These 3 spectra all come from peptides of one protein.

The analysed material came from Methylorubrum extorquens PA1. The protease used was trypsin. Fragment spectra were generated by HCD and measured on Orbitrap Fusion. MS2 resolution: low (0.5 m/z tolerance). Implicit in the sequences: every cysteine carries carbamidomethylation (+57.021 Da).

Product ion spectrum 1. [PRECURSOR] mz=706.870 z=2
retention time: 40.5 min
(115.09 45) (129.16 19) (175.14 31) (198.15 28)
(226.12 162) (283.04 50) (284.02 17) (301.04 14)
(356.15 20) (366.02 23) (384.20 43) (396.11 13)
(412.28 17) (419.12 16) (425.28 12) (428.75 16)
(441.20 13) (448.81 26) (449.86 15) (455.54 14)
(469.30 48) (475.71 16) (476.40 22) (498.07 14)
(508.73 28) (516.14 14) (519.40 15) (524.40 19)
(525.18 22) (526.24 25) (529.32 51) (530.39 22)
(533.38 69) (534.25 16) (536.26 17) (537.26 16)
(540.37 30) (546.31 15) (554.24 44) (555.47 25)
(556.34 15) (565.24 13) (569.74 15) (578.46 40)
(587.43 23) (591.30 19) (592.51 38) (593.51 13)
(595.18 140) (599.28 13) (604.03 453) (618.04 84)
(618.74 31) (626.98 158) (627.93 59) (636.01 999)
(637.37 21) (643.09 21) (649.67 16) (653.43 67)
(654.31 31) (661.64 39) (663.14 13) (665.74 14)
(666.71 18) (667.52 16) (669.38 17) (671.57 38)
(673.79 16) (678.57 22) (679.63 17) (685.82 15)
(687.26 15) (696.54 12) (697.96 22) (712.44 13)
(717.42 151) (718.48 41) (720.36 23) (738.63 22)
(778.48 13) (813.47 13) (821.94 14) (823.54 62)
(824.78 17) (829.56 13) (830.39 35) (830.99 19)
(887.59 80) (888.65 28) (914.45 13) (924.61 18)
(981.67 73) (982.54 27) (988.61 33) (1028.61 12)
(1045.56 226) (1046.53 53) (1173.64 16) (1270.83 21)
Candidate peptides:
  AAPQGTGIIAGGPM[Oxidation]R: 99%
Labelled peaks: a2 = 115.09 | y1 = 175.14 | y4 = 476.40 | b6 = 526.24 | y5 = 533.38 | y5 M+1 = 534.25 | y6 = 604.03 | y13-H2O++ = 626.98 | y13++ = 636.01 | y14++ = 671.57 | prec-H2O++ = 697.96 | y7 = 717.42 | y7 M+1 = 718.48 | y8 = 830.39 | y9 = 887.59 | y9 M+1 = 888.65 | y10 = 988.61 | y11 = 1045.56 | y11 M+1 = 1046.53 | y13 = 1270.83

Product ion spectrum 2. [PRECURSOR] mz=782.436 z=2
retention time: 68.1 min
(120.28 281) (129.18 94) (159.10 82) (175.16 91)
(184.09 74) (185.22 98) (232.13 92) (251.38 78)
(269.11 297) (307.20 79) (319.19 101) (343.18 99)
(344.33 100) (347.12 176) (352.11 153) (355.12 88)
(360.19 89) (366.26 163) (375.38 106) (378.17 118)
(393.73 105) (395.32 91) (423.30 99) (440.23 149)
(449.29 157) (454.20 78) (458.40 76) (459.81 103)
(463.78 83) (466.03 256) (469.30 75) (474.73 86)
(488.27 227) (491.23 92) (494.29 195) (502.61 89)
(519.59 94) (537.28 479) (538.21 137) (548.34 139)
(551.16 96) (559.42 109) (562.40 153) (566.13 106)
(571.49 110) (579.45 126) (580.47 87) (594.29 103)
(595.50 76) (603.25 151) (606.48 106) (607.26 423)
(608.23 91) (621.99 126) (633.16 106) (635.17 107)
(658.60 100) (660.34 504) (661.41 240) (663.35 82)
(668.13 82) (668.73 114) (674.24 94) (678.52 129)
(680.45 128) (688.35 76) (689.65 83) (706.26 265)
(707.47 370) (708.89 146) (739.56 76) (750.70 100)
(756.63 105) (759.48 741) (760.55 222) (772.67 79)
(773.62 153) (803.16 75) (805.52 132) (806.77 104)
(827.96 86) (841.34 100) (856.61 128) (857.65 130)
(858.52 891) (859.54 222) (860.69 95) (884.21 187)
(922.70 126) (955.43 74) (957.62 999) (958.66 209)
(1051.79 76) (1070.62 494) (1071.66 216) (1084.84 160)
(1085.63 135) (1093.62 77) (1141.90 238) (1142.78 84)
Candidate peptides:
  FGFAALVVVGDQKGR: 99%
Labelled peaks: y1 = 175.16 | y2 = 232.13 | y3-NH3 = 343.18 | b3 = 352.11 | y3 = 360.19 | a4 = 395.32 | b4 = 423.30 | y4 = 488.27 | b5 = 494.29 | y11++ = 571.49 | y5 = 603.25 | b6 = 607.26 | b6 M+1 = 608.23 | y6 = 660.34 | y6 M+1 = 661.41 | y13++ = 680.45 | b7-H2O = 688.35 | y14++ = 708.89 | y7 = 759.48 | y7 M+1 = 760.55 | prec-H2O++ = 773.62 | b8 = 805.52 | y8 = 858.52 | y8 M+1 = 859.54 | y9 = 957.62 | y9 M+1 = 958.66 | y10 = 1070.62 | y10 M+1 = 1071.66

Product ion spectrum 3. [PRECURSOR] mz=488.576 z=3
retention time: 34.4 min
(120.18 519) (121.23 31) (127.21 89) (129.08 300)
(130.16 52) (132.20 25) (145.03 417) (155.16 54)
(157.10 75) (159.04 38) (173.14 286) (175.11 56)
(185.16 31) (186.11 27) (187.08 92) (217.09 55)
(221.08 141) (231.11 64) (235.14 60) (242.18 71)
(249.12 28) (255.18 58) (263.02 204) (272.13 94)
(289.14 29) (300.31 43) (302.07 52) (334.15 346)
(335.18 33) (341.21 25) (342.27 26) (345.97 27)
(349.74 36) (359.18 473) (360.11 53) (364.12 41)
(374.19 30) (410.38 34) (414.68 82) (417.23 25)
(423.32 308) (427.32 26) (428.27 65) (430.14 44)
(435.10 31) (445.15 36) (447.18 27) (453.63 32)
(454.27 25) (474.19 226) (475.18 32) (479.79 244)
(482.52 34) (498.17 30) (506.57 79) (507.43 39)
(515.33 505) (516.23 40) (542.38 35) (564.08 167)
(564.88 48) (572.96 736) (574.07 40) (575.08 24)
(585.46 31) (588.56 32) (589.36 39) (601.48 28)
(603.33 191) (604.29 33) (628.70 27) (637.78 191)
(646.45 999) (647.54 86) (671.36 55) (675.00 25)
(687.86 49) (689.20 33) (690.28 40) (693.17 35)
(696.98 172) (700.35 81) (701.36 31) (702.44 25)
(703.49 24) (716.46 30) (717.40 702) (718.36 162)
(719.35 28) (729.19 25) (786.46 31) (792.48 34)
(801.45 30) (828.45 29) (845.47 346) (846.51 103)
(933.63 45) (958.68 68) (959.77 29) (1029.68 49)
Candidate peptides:
  ATFDALKNEDSPR: 99%
Labelled peaks: imm(F) = 120.18 | a2 = 145.03 | b2-H2O = 155.16 | y1-H2O = 157.10 | b2 = 173.14 | y1 = 175.11 | y2-NH3 = 255.18 | y2 = 272.13 | y3-H2O = 341.21 | y3-NH3 = 342.27 | y3 or y6++ = 359.18 | b4-H2O = 417.23 | y7++ = 423.32 | y4 = 474.19 | y4 M+1 = 475.18 | y8++ = 479.79 | y9++ = 515.33 | y10++ = 572.96 | y5 = 603.33 | y5 M+1 = 604.29 | y11++ = 646.45 | y12++ = 696.98 | y6-NH3 = 700.35 | y6-NH3 M+1 = 701.36 | y6 = 717.40 | y6 M+1 = 718.36 | y7 = 845.47 | y7 M+1 = 846.51

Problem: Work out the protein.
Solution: Small ribosomal subunit protein uS5 (rpsE, A9W4S3).

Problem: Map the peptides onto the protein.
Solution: FGFAALVVVGDQKGR (40-54), AAPQGTGIIAGGPMR (108-122), ATFDALKNEDSPR (149-161).

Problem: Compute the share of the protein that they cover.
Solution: 22% coverage, from 43 of 192 residues.